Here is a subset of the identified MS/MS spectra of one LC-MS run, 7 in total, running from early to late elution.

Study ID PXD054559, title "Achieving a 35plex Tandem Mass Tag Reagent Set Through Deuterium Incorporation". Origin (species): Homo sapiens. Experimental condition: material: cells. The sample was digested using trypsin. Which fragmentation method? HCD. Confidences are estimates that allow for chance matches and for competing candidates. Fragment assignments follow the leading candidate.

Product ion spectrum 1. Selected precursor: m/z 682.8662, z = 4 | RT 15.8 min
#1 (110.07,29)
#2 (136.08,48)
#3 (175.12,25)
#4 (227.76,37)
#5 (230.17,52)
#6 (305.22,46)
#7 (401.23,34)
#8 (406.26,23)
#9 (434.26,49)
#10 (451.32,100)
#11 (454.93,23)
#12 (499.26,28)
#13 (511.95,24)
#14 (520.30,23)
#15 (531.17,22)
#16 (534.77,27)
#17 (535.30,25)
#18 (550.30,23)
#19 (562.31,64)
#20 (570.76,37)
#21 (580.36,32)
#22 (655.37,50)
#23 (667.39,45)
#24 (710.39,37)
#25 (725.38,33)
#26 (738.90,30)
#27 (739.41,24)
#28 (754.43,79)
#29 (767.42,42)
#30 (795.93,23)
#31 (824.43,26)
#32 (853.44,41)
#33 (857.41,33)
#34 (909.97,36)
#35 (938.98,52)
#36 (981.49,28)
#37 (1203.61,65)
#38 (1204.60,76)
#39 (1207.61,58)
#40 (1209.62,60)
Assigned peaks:
y1 +K(+304.21): 451.32
y2 +E: 580.36
y3 +S: 667.39
y4 +S: 754.43
b11^2: 710.39
b12^2 +G: 738.90
b13^2 +G: 767.42
b14^2 +G: 795.93
b15^2 +G: 824.43
b18^2 +GGG: 909.97
tag ion: 305.22
Matches:
- (+304.21)-K(+304.21)EPGGGGGGGGGGGGGGGGVSSEK(+304.21) | good, 90%

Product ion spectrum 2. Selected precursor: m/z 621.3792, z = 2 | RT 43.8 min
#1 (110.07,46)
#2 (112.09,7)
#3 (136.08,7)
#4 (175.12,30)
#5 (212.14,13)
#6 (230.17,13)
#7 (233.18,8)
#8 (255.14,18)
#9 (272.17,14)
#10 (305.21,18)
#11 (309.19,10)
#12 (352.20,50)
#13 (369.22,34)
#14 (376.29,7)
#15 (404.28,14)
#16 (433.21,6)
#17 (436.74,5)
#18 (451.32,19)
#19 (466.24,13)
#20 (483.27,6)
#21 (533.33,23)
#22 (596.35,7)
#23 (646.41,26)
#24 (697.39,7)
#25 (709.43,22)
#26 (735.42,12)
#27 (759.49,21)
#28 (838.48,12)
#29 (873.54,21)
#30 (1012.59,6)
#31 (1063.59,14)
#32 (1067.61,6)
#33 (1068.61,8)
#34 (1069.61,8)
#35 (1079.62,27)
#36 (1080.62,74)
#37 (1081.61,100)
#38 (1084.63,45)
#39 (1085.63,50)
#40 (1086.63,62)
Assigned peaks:
y1 +R: 175.12
y2 +P: 272.17
y3 +P: 369.22
y4 +N: 483.27
y5 +L: 596.35
y6 +I: 709.43
y7 +E: 838.48
b1 +(+304.21)-V: 404.28
b2 +E: 533.33
b3 +I: 646.41
b4 +L: 759.49
b5 +N: 873.54
y2-NH3: 255.14
y3-NH3: 352.20
y4-NH3: 466.24
a1: 376.29
immonium R-NH3: 112.09
tag ion: 305.21
Matches:
- (+304.21)-VEILNPPR | firm, 99%

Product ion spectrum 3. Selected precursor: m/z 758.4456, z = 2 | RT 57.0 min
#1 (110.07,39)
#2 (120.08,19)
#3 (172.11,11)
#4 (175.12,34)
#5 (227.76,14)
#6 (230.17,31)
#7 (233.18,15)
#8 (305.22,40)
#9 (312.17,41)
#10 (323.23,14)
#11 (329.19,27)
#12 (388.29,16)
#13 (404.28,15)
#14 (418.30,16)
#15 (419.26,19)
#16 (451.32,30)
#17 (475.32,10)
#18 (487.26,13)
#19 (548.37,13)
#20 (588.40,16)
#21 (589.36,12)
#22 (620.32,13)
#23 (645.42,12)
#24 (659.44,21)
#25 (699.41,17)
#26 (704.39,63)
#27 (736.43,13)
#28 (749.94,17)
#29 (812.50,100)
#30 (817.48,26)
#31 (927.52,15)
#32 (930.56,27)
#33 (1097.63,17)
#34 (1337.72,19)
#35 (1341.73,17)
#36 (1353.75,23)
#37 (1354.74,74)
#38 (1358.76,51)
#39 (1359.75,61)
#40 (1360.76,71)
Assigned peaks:
y1 +R: 175.12
y3 +PG: 329.19
y5 +GT: 487.26
y7 +LV: 699.41
y8 +I: 812.50
y9 +D: 927.52
y11 +GI: 1097.63
b1 +(+304.21)-N: 419.26
b3 +GI: 589.36
b4 +D: 704.39
b5 +I: 817.48
b6 +L: 930.56
y3-NH3: 312.17
prec-NH3^2: 749.94
tag ion: 305.22
Matches:
- (+304.21)-NGIDILVGTPGR | firm, 99%

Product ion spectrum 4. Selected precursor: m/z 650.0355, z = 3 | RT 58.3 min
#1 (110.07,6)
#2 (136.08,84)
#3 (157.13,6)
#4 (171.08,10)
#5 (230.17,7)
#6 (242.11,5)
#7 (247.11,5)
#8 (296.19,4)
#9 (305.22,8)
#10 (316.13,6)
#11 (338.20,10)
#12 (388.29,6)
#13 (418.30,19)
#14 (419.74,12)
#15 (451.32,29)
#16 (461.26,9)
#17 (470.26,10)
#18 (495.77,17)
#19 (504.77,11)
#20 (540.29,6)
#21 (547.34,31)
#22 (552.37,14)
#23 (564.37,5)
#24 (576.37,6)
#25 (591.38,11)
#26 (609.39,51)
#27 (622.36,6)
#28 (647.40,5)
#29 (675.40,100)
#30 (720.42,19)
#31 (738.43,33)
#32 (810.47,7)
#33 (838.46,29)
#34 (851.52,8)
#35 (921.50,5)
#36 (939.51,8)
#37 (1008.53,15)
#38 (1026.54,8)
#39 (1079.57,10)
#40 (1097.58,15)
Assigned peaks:
y1 +K(+304.21): 451.32
y2 +T: 552.37
y3 +G: 609.39
y4 +E: 738.43
y5 +I: 851.52
b1 +(+304.21)-L: 418.30
b2 +E: 547.34
b3 +Q: 675.40
b4 +Y: 838.46
b5 +T: 939.51
b6 +S: 1026.54
b7 +A: 1097.58
y3-H2O: 591.38
y3-H2O^2: 296.19
y4-H2O: 720.42
b5-H2O: 921.50
b6-H2O: 1008.53
b7-H2O: 1079.57
a3: 647.40
a4: 810.47
immonium Y: 136.08
tag ion: 305.22
Matches:
- (+304.21)-LEQYTSAIEGTK(+304.21) | firm, 99%

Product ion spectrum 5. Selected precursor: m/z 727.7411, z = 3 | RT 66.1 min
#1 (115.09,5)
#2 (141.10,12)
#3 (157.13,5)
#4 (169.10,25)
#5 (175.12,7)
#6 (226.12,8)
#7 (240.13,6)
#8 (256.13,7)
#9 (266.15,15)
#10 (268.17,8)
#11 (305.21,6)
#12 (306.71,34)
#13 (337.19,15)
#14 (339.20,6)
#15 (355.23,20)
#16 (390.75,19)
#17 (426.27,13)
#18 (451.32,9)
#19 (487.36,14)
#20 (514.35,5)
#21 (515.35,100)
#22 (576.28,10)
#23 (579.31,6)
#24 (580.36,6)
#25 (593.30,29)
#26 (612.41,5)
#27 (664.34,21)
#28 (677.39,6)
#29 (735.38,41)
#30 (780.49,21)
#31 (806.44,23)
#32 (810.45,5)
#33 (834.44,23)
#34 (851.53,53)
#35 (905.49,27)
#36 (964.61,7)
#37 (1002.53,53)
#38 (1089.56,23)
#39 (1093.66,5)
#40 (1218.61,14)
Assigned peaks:
y1 +K(+304.21): 451.32
y2 +E: 580.36
y4 +TE: 810.45
b3 +(+304.21)-WSV: 677.39
b4 +E: 806.44
tag ion: 305.21
Matches:
- (+304.21)-WSVEVIPQQTEEK(+304.21) | good, 90%

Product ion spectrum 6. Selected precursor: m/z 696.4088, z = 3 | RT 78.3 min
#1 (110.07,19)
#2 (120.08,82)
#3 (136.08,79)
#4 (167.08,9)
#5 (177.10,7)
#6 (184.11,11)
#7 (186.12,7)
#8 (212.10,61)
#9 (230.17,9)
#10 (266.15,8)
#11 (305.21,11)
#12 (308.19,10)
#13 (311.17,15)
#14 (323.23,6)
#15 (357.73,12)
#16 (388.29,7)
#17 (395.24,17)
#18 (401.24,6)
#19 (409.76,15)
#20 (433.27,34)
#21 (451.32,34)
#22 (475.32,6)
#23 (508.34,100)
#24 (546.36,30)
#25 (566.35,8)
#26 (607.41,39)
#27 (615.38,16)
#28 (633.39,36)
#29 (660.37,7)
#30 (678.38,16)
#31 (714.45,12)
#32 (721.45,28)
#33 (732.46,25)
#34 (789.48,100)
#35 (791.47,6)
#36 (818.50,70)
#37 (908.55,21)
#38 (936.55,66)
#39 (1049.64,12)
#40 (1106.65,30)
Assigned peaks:
y1 +K(+304.21): 451.32
y2 +G: 508.34
y3 +V: 607.41
y4 +N: 721.45
y5 +P: 818.50
y5^2: 409.76
b1 +(+304.21)-Q: 433.27
b2 +I: 546.36
b3 +S: 633.39
b4 +V: 732.46
b5 +G: 789.48
b6 +F: 936.55
b7 +I: 1049.64
b8 +G: 1106.65
y5-NH3^2: 401.24
b3-H2O: 615.38
b4-H2O: 714.45
a6: 908.55
internal-PN-CO: 184.11
internal-PN: 212.10
internal-PNV: 311.17
immonium F: 120.08
immonium Y: 136.08
tag ion: 305.21
Matches:
- (+304.21)-QISVGFIGYPNVGK(+304.21) | firm, 99%

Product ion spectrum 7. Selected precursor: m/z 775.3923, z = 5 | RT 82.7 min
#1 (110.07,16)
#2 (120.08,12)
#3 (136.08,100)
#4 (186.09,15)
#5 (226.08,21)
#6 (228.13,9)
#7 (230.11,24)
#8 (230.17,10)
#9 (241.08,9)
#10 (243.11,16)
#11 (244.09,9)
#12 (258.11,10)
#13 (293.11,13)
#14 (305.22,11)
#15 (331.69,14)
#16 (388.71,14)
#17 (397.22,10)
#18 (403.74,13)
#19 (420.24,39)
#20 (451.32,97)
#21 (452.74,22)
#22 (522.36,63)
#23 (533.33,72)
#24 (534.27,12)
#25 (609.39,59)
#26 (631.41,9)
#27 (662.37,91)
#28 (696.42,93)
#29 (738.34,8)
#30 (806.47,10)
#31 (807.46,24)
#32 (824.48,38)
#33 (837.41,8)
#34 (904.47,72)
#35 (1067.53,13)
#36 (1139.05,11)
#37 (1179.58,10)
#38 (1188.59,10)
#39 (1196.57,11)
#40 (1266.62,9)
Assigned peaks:
y1 +K(+304.21): 451.32
y2 +A: 522.36
y3 +S: 609.39
y4 +S: 696.42
y5 +Q: 824.48
b1 +(+304.21)-D: 420.24
b2 +I: 533.33
b3 +E: 662.37
b5 +NQ: 904.47
b6 +Y: 1067.53
b7 +E: 1196.57
y5-H2O: 806.47
y5-NH3: 807.46
y5-H2O^2: 403.74
b17-NH3^2: 1179.58
internal-GQ: 186.09
internal-EN-H2O: 226.08
internal-VQ: 228.13
internal-TQ: 230.11
internal-NQ: 243.11
internal-EN: 244.09
internal-QE: 258.11
internal-YE: 293.11
immonium H: 110.07
immonium Y: 136.08
tag ion: 305.22
Matches:
- (+304.21)-DIENQYETQITQIEHEVSSSGQEVQSSAK(+304.21) | good, 90%